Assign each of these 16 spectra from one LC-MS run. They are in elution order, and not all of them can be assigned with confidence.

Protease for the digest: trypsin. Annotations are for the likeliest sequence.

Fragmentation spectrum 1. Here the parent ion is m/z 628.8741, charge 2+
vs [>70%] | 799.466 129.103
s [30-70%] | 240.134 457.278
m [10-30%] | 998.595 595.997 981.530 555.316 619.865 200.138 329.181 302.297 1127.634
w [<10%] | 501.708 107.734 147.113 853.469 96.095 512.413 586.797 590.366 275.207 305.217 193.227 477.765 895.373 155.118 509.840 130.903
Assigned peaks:
- 147.113: y1
- 275.207: y2
- 799.466: y7
- 998.595: y9
- 1127.634: y10
- 329.181: b3
- 457.278: b4
- 853.469: b8
- 981.530: b9
- 555.316: b10 2+
- 129.103: y1-H2O
- 240.134: b2-H2O
- 619.865: precursor-NH3 2+
- 200.138: int(AK)
ID: KEAKPAVEQKK at M+1 (very high, 99%)
Matched intensity: 76% | Observed mass: 1255.734 Da (M+1 peak) | Order not shown by the fragments: P5-E8

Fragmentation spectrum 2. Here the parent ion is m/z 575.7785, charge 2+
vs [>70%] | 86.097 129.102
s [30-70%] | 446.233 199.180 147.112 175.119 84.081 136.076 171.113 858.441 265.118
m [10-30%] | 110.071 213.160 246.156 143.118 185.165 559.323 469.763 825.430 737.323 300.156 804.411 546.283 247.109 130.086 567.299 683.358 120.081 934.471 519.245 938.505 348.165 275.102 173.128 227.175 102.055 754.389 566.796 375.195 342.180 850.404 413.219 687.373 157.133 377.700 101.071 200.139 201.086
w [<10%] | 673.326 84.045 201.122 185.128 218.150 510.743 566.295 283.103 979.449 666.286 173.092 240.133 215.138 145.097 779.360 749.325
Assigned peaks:
- 175.119: y1
- 666.286: y6
- 737.323: y7
- 850.404: y8
- 979.449: y9
- 171.113: b2
- 300.156: b3
- 673.326: y7-CH4SO
- 143.118: a2
- 84.045: imm E-H2O
- 86.097: imm L/I
- 102.055: imm E
ID: VAELAM[+15.9949]DAASR at M+1 (moderate, 75%)
Observed mass: 1149.542 Da (M+1 peak)

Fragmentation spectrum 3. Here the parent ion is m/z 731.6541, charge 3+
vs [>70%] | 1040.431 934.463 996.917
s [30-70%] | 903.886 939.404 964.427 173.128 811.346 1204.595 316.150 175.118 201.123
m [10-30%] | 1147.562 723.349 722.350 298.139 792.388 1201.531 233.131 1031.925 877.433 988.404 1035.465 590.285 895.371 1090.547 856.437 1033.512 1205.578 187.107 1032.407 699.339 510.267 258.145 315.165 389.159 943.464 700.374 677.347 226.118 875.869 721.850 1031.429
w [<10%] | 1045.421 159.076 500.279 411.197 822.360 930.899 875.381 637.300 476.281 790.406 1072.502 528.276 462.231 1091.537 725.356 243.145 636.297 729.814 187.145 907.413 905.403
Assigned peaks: no assignments
ID: unknown
Observed mass: 2191.940 Da

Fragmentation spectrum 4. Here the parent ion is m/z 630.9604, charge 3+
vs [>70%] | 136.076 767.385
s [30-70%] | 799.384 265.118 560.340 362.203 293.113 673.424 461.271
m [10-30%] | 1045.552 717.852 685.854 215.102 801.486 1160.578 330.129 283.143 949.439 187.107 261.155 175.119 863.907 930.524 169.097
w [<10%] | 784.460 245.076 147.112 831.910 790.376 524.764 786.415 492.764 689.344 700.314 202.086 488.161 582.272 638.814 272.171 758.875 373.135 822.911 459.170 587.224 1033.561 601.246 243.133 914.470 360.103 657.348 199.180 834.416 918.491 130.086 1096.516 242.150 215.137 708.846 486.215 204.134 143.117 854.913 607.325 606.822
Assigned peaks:
- 175.119: y1
- 524.764: y8 2+
- 582.272: y9 2+
- 638.814: y10 2+
- 689.344: y11 2+
- 717.852: y12 2+
- 799.384: y13 2+
- 863.907: y14 2+
- 293.113: b2
- 492.764: y8-CH4SO 2+
- 606.822: y10-CH4SO 2+
- 685.854: y12-CH4SO 2+
- 708.846: y12-H2O 2+
- 767.385: y13-CH4SO 2+
- 790.376: y13-H2O 2+
- 831.910: y14-CH4SO 2+
- 265.118: a2
- 136.076: imm Y
- 607.325: y10-CH4SO 2+ M+1
ID: YEYGTLDNM[+15.9949]REVVER at M+1 (very high, 99%)
Matched intensity: 48% | Observed mass: 1889.859 Da (M+1 peak) | Order not shown by the fragments: N8-E14

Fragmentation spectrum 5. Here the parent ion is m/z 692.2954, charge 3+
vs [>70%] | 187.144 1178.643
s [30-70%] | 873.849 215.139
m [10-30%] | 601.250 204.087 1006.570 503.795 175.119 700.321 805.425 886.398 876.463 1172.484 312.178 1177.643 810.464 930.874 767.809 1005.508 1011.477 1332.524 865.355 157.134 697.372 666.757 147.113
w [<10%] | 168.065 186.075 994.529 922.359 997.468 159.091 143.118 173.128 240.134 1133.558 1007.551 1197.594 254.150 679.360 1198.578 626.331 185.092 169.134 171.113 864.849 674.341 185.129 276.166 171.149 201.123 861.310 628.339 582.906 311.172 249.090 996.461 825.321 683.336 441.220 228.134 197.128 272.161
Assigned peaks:
- 175.119: y1
- 312.178: y2
- 441.220: y3
- 601.250: y4
- 700.321: y5
- 886.398: y6
- 1172.484: y9
- 1332.524: y10
- 666.757: y10 2+
- 767.809: y12 2+
- 825.321: y13 2+
- 873.849: y14 2+
- 582.906: y14 3+
- 930.874: y15 2+
- 215.139: b2
- 864.849: y14-H2O 2+
- 922.359: y15-NH3 2+
- 197.128: b2-H2O
- 311.172: b3-H2O
- 187.144: a2
- 228.134: int(IN)
- 159.091: imm W
- 865.355: y14-H2O 2+ M+1
ID: TINPDTTC[+57.0215]GNDWVC[+57.0215]EHR (very high, 99%)
Matched intensity: 45% | Observed mass: 2073.864 Da | Order not shown by the fragments: T1-I2, G9-D11

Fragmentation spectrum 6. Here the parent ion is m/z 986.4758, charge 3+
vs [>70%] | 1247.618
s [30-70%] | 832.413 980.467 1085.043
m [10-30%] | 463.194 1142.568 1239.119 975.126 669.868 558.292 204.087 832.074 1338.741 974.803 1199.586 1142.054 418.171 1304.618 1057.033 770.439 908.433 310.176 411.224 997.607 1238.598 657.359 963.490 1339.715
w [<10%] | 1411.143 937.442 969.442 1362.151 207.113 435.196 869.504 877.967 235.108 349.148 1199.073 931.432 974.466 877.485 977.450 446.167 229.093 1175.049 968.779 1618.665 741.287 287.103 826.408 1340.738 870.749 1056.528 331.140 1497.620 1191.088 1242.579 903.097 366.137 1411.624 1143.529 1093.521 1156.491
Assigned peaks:
- 310.176: y2
- 411.224: y3
- 558.292: y4
- 657.359: y5
- 770.439: y6
- 869.504: y7
- 997.607: y8
- 1338.741: y11
- 669.868: y11 2+
- 877.485: y15 2+
- 963.490: y17 2+
- 1056.528: y19 2+
- 1085.043: y20 2+
- 1142.054: y21 2+
- 1199.073: y22 2+
- 1247.618: y23 2+
- 1304.618: y24 2+
- 235.108: b2
- 349.148: b3
- 463.194: b4
- 1618.665: b16
- 1238.598: y23-H2O 2+
- 1239.119: y23-NH3 2+
- 331.140: b3-H2O
- 446.167: b4-NH3
- 207.113: a2
- 435.196: a4
- 980.467: precursor-NH3 3+
- 229.093: int(NN)
- 1057.033: y19 2+ M+1
ID: FSNNPNNGGEGDRGTTPEDKVIVFTYK at M+1 (very high, 98%)
Matched intensity: 60% | Observed mass: 2956.406 Da (M+1 peak) | Order not shown by the fragments: F1-S2, G9-E10, G11-D12, R13-T16, P17-D19, Y26-K27

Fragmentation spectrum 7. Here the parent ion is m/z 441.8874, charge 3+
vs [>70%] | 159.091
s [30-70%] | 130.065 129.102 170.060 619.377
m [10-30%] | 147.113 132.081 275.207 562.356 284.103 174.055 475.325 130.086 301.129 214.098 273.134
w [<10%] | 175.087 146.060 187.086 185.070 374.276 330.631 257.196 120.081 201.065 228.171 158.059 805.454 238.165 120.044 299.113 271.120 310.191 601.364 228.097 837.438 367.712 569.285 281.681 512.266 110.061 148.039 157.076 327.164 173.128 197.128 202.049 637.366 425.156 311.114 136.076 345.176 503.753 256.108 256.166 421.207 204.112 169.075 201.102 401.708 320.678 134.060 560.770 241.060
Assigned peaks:
- 147.113: y1
- 275.207: y2
- 374.276: y3
- 475.325: y4
- 238.165: y4 2+
- 562.356: y5
- 281.681: y5 2+
- 619.377: y6
- 310.191: y6 2+
- 805.454: y7
- 512.266: y8 2+
- 569.285: y9 2+
- 301.129: b2
- 129.102: y1-H2O
- 130.086: y1-NH3
- 257.196: y2-H2O
- 601.364: y6-H2O
- 503.753: y8-NH3 2+
- 560.770: y9-NH3 2+
- 284.103: b2-NH3
- 273.134: a2
- 228.171: int(VK)
- 345.176: int(GSTV)
- 159.091: imm W
ID: WNW[+31.9898]WGSTVKK (moderate, 65%) / WNWW[+31.9898]GSTVKK (very low, 25%)
Observed mass: 1322.640 Da

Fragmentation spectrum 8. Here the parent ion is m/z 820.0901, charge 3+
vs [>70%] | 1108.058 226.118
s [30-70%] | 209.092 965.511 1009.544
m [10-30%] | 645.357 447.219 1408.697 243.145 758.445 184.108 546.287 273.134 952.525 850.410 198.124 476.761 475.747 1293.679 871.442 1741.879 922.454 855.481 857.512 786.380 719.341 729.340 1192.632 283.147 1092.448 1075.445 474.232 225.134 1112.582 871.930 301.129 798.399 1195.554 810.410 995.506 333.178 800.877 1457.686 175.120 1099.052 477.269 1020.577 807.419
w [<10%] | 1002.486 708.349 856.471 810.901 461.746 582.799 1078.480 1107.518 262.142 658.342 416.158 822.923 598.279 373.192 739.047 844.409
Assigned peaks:
- 262.142: y2
- 333.178: y3
- 447.219: y4
- 546.287: y5
- 645.357: y6
- 758.445: y7
- 857.512: y8
- 1020.577: y9
- 1192.632: y11
- 1293.679: y12
- 1408.697: y13
- 822.923: y15 2+
- 1741.879: y16
- 871.442: y16 2+
- 995.506: y18 2+
- 1108.058: y20 2+
- 739.047: y20 3+
- 243.145: b2
- 475.747: b8 2+
- 582.799: b10 2+
- 719.341: b13 2+
- 800.877: b14 2+
- 850.410: b15 2+
- 1099.052: y20-H2O 2+
- 225.134: b2-H2O
- 226.118: b2-NH3
- 708.349: int(PQFTPH)
ID: NKPQFTPHVDTGDYVIVVNADK at M+1 (very high, 99%)
Matched intensity: 51% | Observed mass: 2457.248 Da (M+1 peak) | Order not shown by the fragments: N1-K2, P3-Q4, F5-T6, G12-D13, D21-K22

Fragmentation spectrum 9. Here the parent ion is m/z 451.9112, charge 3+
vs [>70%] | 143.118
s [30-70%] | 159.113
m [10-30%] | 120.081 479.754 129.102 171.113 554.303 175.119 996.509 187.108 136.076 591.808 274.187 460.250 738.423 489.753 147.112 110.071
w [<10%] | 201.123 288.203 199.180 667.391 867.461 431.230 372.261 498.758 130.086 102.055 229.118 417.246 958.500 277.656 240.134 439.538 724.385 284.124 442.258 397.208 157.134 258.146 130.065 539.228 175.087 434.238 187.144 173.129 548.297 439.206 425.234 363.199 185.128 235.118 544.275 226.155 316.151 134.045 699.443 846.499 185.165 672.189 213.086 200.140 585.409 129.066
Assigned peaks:
- 175.119: y1
- 288.203: y2
- 417.246: y3
- 554.303: y4
- 277.656: y4 2+
- 667.391: y5
- 738.423: y6
- 867.461: y7
- 434.238: y7 2+
- 996.509: y8
- 498.758: y8 2+
- 548.297: y9 2+
- 591.808: y10 2+
- 171.113: b2
- 258.146: b3
- 425.234: y7-H2O 2+
- 489.753: y8-H2O 2+
- 240.134: b3-H2O
- 143.118: a2
- 157.134: int(AI-CO)
- 159.113: int(SV-CO)
- 173.129: int(IS-CO)
- 185.128: int(AI)
- 187.108: int(SV)
- 201.123: int(IS)
- 229.118: int(VE)
- 316.151: int(SVE)
- 102.055: imm E
- 110.071: imm H
ID: GISVEEAIHELR at M+1 (very high, 99%)
Matched intensity: 62% | Observed mass: 1352.712 Da (M+1 peak) | Order not shown by the fragments: G1-I2

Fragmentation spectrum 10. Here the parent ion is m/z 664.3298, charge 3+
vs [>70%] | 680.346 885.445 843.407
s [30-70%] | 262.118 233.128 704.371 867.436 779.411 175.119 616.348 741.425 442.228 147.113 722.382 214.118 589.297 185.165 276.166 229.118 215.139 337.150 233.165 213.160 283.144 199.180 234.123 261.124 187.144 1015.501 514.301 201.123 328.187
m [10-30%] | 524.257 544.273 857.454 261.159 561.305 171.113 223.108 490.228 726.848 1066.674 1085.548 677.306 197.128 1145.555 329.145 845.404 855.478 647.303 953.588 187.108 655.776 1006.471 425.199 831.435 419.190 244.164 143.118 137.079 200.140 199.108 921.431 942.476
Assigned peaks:
- 147.113: y1
- 524.257: y4
- 680.346: y6
- 843.407: y7
- 1006.471: y8
- 722.382: b6
- 885.445: b7
- 1145.555: b9
- 921.431: b15 2+
- 616.348: y6-CH4SO
- 779.411: y7-CH4SO
- 942.476: y8-CH4SO
- 704.371: b6-H2O
- 867.436: b7-H2O
- 215.139: a2
- 857.454: a7
- 490.228: int(TQYP)
ID: EILHTQYPYYGVMM[+15.9949]VK at M+3 (low, 50%) / EILHTQYPYYGVM[+15.9949]MVK at M+3 (low, 40%)
Observed mass: 1989.968 Da (M+3 peak)

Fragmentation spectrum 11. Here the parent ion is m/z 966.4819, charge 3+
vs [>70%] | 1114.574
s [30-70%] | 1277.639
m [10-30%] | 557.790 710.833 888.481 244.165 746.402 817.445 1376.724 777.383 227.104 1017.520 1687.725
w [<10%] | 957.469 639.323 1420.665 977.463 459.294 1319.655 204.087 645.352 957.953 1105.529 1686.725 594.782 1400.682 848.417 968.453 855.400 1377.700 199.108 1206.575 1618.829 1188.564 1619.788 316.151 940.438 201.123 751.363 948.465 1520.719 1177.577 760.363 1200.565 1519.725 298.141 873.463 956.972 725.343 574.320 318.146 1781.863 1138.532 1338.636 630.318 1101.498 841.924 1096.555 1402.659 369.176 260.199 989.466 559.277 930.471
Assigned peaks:
- 260.199: y2
- 459.294: y4
- 574.320: y5
- 645.352: y6
- 746.402: y7
- 817.445: y8
- 888.481: y9
- 1017.520: y10
- 1114.574: y11
- 557.790: y11 2+
- 1277.639: y12
- 639.323: y12 2+
- 1376.724: y13
- 777.383: b7
- 848.417: b8
- 977.463: b9
- 1105.529: b11
- 1206.575: b12
- 1420.665: b14
- 710.833: b14 2+
- 1519.725: b15
- 760.363: b15 2+
- 1781.863: b17
- 1096.555: y11-H2O
- 630.318: b6-H2O
- 1188.564: b12-H2O
- 594.782: b12-H2O 2+
- 1402.659: b14-H2O
- 751.363: b15-H2O 2+
- 199.108: int(PE-CO)
- 201.123: int(TV)
- 227.104: int(PE)
- 298.141: int(PEA)
- 316.151: int(TVD)
- 369.176: int(PEAA)
- 1520.719: b15 M+1
ID: AFKETAEAEGATVDVVYPEAATADAQIK at M+2 (very high, 99%)
Matched intensity: 73% | Observed mass: 2896.424 Da (M+2 peak) | Order not shown by the fragments: A1-E7, G10-A11, V13-D14, A25-Q26, I27-K28

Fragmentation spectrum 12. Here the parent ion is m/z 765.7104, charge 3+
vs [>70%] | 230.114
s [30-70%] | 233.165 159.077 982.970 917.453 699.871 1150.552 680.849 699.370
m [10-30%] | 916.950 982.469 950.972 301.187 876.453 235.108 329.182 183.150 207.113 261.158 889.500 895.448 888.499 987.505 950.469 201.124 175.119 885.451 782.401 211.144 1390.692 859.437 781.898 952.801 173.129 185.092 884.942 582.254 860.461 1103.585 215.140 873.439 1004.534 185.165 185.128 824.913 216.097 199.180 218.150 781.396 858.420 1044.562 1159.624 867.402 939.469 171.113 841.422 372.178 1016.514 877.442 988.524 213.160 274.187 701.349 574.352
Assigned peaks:
- 218.150: y2
- 876.453: y8
- 873.439: y15 2+
- 916.950: y16 2+
- 982.469: y17 2+
- 159.077: b2
- 230.114: b3
- 329.182: b4
- 201.124: y2-NH3
- 950.469: y17-CH4SO 2+
- 301.187: a4
- 917.453: y16 2+ M+1
- 950.972: y17-CH4SO 2+ M+1
- 982.970: y17 2+ M+1
ID: TGAVMSYMNYGIKPDIVSM[+15.9949]AK at M+3 (moderate, 80%) / TGAVMSYM[+15.9949]NYGIKPDIVSMAK at M+3 (very low, 5%)
Observed mass: 2294.109 Da (M+3 peak)

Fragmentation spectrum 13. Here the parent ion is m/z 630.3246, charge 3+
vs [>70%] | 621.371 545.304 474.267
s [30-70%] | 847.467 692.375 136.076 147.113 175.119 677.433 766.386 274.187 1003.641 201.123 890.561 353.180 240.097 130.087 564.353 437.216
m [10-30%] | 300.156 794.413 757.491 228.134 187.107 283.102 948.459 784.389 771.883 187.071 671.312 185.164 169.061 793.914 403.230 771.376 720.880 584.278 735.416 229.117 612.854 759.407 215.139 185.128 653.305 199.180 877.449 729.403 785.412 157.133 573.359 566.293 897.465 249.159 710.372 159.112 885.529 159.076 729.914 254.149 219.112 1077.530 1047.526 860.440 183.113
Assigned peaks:
- 147.113: y1
- 573.359: y5
- 757.491: y7
- 564.353: y10 2+
- 729.914: y13 2+
- 794.413: y14 2+
- 187.071: b2
- 130.087: y1-NH3
- 785.412: y14-H2O 2+
- 169.061: b2-H2O
- 283.102: b3-H2O
- 159.076: a2
ID: EGNEDSEKIQ[+0.9840]ALVDVLK at M+1 (low, 45%) / EGN[+0.9840]EDSEKIQALVDVLK at M+1 (very low, 15%) / EGNEDSEKIQALVDVLK at M+2 (very low, 5%)
Observed mass: 1887.952 Da (M+1 peak)

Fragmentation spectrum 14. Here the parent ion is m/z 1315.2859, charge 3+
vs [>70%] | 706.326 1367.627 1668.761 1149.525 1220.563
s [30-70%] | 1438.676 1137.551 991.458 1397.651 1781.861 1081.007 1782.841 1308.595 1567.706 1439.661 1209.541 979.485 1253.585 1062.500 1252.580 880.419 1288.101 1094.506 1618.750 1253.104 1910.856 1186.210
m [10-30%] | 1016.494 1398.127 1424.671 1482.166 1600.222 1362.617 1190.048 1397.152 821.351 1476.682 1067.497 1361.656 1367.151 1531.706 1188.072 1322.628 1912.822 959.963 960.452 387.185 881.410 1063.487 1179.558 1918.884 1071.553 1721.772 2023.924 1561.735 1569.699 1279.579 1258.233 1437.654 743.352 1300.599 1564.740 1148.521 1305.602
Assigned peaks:
- 706.326: y6
- 821.351: y7
- 991.458: y9
- 1062.500: y10
- 1149.525: y11
- 1220.563: y12
- 1367.627: y13
- 1438.676: y14
- 1567.706: y15
- 1668.761: y16
- 1781.861: y17
- 1918.884: y18
- 959.963: y18 2+
- 1016.494: y19 2+
- 1253.585: y23 2+
- 1367.151: y25 2+
- 1424.671: y26 2+
- 1482.166: y27 2+
- 1531.706: y28 2+
- 1600.222: y29 2+
- 1721.772: y31 2+
- 387.185: b4
- 743.352: b7
- 880.419: b8
- 979.485: b9
- 1094.506: b10
- 1209.541: b11
- 1322.628: b12
- 1564.740: b14
- 1910.856: b17
- 2023.924: b18
- 1081.007: b19 2+
- 1137.551: b20 2+
- 1188.072: b21 2+
- 1252.580: b22 2+
- 1288.101: b23 2+
- 1361.656: b24 2+
- 1397.152: b25 2+
- 1618.750: b30 2+
- 1305.602: b12-NH3
- 1179.558: b21-NH3 2+
- 1279.579: b23-NH3 2+
- 1782.841: b34-NH3 2+
- 1308.595: precursor-H2O 3+
- 1397.651: b25 2+ M+1
ID: VATDINEHVDDINKAC[+57.0215]DLHLTEAFASAGLDSGSNWR at M+2 (very high, 99%)
Matched intensity: 81% | Observed mass: 3942.836 Da (M+2 peak) | Order not shown by the fragments: V1-D4, N6-E7, A15-D17, G28-L29, S31-R36

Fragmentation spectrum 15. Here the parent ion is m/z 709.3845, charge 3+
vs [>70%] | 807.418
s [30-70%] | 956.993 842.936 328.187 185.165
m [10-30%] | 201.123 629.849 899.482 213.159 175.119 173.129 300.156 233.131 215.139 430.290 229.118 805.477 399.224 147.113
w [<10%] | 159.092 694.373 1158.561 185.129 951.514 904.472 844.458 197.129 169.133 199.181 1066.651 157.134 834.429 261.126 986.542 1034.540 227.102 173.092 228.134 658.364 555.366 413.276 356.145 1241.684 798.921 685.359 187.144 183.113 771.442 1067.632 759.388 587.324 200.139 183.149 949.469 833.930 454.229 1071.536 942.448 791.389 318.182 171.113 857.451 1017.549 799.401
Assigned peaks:
- 175.119: y1
- 430.290: y3
- 805.477: y6
- 629.849: y11 2+
- 694.373: y12 2+
- 807.418: y14 2+
- 842.936: y15 2+
- 899.482: y16 2+
- 956.993: y17 2+
- 213.159: b2
- 328.187: b3
- 685.359: y12-H2O 2+
- 833.930: y15-H2O 2+
- 834.429: y15-NH3 2+
- 185.165: a2
- 157.134: int(IA-CO)
- 185.129: int(IA)
- 201.123: int(DI-CO)
- 227.102: int(PE)
- 229.118: int(DI)
- 300.156: int(DIA)
- 356.145: int(PEE)
- 399.224: int(VDIA)
- 454.229: int(PGAID)
ID: LVDIAPEEPGAIDFIDRVR at M+1 (very high, 99%)
Matched intensity: 64% | Observed mass: 2125.132 Da (M+1 peak) | Order not shown by the fragments: L1-V2, P6-E7, P9-D13, F14-D16, R17-V18

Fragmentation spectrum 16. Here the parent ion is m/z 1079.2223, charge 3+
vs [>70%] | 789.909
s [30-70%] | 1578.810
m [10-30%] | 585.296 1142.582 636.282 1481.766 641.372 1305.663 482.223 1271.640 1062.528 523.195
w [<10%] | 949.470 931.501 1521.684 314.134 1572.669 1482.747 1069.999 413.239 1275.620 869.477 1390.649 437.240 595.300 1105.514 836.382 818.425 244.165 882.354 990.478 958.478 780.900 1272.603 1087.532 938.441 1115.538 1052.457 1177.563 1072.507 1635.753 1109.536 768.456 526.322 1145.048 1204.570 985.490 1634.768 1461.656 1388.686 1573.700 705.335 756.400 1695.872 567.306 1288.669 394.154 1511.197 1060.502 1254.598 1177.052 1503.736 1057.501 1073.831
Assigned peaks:
- 641.372: y6
- 756.400: y7
- 869.477: y8
- 1142.582: y11
- 1271.640: y12
- 1481.766: y14
- 1578.810: y15
- 789.909: y15 2+
- 413.239: b4
- 526.322: b5
- 768.456: b7
- 931.501: b8
- 1254.598: y12-NH3
- 780.900: y15-H2O 2+
- 314.134: int(PTD)
- 437.240: int(PPIE)
- 482.223: int(PAPTD)
ID: LLDAILEYMPAPTDIPPIEGTDLDGNPVVR at M+1 (high, 90%)
Matched intensity: 48% | Observed mass: 3234.645 Da (M+1 peak) | Order not shown by the fragments: L1-A4, L6-E7, M9-I15, P17-I18, G20-D22, G25-R30